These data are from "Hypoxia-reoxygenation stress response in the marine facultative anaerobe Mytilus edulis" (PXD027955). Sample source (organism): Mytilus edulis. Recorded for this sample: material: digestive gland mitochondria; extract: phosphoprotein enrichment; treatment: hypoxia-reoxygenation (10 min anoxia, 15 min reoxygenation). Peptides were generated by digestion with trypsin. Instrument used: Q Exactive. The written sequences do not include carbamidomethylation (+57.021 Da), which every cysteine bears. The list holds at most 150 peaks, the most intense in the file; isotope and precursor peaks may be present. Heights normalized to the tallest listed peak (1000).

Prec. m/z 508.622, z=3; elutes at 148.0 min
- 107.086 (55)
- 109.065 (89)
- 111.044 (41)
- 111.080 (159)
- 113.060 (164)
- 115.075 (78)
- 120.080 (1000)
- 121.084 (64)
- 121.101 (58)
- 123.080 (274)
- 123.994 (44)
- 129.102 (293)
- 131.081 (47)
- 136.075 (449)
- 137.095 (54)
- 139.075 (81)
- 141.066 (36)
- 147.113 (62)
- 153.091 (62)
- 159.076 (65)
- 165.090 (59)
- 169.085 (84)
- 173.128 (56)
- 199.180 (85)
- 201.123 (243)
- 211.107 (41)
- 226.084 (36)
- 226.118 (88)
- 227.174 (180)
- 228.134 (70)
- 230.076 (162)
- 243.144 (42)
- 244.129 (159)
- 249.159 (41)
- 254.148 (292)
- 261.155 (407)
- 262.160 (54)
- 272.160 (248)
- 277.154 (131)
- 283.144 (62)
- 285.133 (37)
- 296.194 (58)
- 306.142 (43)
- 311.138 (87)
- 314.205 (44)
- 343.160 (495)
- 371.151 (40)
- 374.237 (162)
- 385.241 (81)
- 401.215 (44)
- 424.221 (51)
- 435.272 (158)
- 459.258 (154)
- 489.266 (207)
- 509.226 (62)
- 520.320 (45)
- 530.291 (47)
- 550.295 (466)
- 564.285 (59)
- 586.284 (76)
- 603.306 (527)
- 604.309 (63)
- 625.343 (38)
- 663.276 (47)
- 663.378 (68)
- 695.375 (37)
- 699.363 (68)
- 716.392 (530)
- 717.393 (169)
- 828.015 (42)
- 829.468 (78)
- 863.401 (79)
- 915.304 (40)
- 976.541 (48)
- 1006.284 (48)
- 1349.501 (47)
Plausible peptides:
#1 ASLLYFILNDLNK (99%)
Modified residues: none
Formula: C72H114N16O20
Calculated monoisotopic mass: 1522.8395 Da
Share of listed intensity explained: 70%
Precursor neutral mass: 1522.844 Da
Stretches of unproven order: A1-S2
Peak annotations: 147.113 -> y1, 261.155 -> y2, 131.081 -> y2²⁺, 374.237 -> y3, 489.266 -> y4, 603.306 -> y5, 716.392 -> y6, 829.468 -> y7, 976.541 -> y8, 159.076 -> b2, 272.160 -> b3, 385.241 -> b4, 695.375 -> b6, 129.102 -> y1-H2O, 243.144 -> y2-H2O, 244.129 -> y2-NH3, 586.284 -> y5-NH3, 699.363 -> y6-NH3, 141.066 -> b2-H2O, 254.148 -> b3-H2O, 530.291 -> b5-H2O, 173.128 -> int SL-CO, 199.180 -> int LL-CO, 201.123 -> int SL, 227.174 -> int LL, 228.134 -> int LN, 230.076 -> int ND, 249.159 -> int LY-CO, 277.154 -> int LY, 283.144 -> int YF-CO, 296.194 -> int SLL-H2O, 311.138 -> int YF, 314.205 -> int SLL, 343.160 -> int LND, 424.221 -> int LYF, 120.080 -> immonium F, 136.075 -> immonium Y, 121.084 -> immonium F+i, 262.160 -> y2+i, 604.309 -> y5+i, 717.393 -> y6+i